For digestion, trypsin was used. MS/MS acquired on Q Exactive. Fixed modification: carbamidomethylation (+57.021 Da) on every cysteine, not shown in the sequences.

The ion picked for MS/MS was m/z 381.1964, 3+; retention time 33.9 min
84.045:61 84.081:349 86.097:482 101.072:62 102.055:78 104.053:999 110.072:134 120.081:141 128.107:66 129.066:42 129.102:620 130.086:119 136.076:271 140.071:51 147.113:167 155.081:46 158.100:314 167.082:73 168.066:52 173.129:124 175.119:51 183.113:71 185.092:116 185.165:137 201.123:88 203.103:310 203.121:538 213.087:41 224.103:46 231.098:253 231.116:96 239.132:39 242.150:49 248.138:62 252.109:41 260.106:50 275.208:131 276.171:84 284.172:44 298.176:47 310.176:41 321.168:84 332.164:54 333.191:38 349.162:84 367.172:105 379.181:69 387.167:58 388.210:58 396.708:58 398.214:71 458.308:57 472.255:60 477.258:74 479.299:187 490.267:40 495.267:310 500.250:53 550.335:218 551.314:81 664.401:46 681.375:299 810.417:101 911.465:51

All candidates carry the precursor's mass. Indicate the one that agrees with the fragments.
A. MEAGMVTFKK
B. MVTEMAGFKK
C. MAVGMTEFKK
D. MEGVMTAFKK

Result: B, MVTEMAGFKK.

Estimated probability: 0.99
Peak labels: 147.11 [y1] | 275.21 [y2] | 479.30 [y4] | 550.34 [y5] | 681.38 [y6] | 810.42 [y7] | 911.47 [y8] | 231.12 [b2] | 332.16 [b3] | 129.10 [y1-H2O] | 130.09 [y1-NH3] | 396.71 [y7-H2O 2+] | 203.12 [a2] | 260.11 [internal MAG] | 333.19 [internal GFK] | 84.05 [E-H2O immonium] | 84.08 [K-NH3 immonium] | 102.06 [E immonium] | 104.05 [M immonium] | 120.08 [F immonium]